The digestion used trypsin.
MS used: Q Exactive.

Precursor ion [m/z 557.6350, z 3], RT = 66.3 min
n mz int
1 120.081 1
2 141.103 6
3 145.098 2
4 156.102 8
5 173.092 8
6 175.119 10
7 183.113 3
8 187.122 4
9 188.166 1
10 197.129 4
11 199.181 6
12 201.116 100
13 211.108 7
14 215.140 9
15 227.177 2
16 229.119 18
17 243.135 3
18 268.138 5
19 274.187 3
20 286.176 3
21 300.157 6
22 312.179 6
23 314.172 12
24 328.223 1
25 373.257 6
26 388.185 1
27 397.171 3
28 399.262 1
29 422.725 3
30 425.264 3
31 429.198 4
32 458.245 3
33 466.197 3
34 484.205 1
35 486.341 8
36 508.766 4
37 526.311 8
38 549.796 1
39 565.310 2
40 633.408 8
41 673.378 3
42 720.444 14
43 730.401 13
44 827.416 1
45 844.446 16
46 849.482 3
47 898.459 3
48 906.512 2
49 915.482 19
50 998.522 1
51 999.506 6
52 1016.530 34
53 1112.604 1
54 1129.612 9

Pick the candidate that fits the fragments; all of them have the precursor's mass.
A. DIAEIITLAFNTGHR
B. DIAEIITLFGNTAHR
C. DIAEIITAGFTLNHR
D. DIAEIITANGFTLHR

Answer: D

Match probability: 0.99
Identified fragments: 120.081 (immonium F); 145.098 (int. TA-CO); 173.092 (int. TA); 175.119 (y1); 197.129 (int. IT-H2O); 199.181 (int. II-CO); 211.108 (b2-H2O); 215.140 (int. IT); 227.177 (int. II); 229.119 (b2); 243.135 (int. EI); 286.176 (int. ITA); 300.157 (b3); 312.179 (y2); 314.172 (int. IAE); 328.223 (int. IIT); 399.262 (int. IITA); 422.725 (y7++); 425.264 (y3); 429.198 (b4); 458.245 (y8++); 508.766 (y9++); 526.311 (y4); 565.310 (y10++); 673.378 (y5); 730.401 (y6); 827.416 (y7-NH3); 844.446 (y7); 898.459 (y8-NH3); 915.482 (y8); 998.522 (b10); 999.506 (y9-NH3); 1016.530 (y9); 1129.612 (y10)